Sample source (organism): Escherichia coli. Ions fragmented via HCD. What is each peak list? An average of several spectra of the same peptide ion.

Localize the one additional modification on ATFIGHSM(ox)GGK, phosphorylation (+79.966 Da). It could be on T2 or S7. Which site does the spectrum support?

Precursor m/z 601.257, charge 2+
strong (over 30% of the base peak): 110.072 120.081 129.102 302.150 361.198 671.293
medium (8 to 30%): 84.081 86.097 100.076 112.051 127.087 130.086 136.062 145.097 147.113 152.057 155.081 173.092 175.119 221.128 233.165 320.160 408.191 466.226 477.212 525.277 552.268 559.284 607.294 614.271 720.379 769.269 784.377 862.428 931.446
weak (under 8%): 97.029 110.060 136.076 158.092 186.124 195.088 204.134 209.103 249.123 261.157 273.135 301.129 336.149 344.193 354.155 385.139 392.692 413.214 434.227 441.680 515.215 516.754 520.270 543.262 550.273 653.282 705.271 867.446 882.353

Position of the modification: S7. Written out: ATFIGHS(ph)M(ox)GGK. Judged by b_2 at 173.092, b_3 at 320.160 and y_7 at 769.269, the fit is to S7 and not to T2.

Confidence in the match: very strong, 99%
Assignments:
immonium F	120.08
b_3-H2O	302.15
y_7-H3PO4	671.29
immonium H	110.07
y_1-H2O	129.10
immonium L/I	86.10
immonium K-NH3	84.08
a_2	145.10
y_8-H3PO4	784.38
b_2	173.09
y_1	147.11
precursor-H3PO4(2+)	552.27
y_6-H3PO4	614.27
y_4	408.19
y_1-NH3	130.09
y_7	769.27
b_2-H2O	155.08
y_9-H3PO4(2+)	466.23
y_5-H3PO4	477.21
b_3	320.16
internal TF-CO	221.13
y_9-H3PO4	931.45
internal TF	249.12
y_8-H3PO4(2+)	392.69
y_7-CH4SO	705.27
y_3	261.16
y_10-H3PO4(2+)	516.75
y_2	204.13
y_4-CH4SO	344.19
y_9(2+)	515.22
y_8(2+)	441.68
y_7-H3PO4(2+)	336.15
y_7(2+)	385.14
y_2-H2O	186.12
y_8	882.35
internal GH	195.09